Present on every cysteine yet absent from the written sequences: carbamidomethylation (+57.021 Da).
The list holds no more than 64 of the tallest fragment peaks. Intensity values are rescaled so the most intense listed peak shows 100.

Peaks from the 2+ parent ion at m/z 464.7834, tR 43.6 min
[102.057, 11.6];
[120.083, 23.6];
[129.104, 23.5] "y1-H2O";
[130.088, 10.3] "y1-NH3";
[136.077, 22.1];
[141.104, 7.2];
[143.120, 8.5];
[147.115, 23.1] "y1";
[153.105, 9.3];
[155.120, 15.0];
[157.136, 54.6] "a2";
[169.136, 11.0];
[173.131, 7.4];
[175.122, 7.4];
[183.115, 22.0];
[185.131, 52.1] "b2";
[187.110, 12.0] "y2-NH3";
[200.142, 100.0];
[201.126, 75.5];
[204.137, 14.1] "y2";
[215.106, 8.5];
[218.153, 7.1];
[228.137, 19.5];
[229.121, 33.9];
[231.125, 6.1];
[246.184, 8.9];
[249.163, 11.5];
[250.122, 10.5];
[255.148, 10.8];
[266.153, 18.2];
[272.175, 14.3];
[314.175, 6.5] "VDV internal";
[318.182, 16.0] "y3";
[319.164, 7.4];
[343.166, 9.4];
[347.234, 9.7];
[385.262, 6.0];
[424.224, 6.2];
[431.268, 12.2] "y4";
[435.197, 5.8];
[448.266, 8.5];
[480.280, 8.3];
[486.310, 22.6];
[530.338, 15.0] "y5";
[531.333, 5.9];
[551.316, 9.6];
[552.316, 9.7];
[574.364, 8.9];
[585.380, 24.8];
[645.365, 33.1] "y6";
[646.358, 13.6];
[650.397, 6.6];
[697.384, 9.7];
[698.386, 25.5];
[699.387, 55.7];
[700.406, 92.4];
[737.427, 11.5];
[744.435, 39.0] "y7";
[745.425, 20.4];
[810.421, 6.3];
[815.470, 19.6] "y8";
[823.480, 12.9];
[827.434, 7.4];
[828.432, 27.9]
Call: LAVDVLNGK
Probability: 99%
Calculated monoisotopic mass: 927.5389 Da
Error: +14.3 ppm
Share of listed intensity explained: 27%
Organism: Carnobacterium maltaromaticum
Neutral mass: 927.552 Da
Order not fixed by the main ion series: none

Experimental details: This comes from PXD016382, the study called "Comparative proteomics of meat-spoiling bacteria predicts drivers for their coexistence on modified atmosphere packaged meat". Recorded for this sample: material: bacterial cells; medium: meat simulation medium; time: exponential growth phase. Digestion of the proteins employed trypsin. Instrument used: Q Exactive HF-X. Fragmentation used: HCD.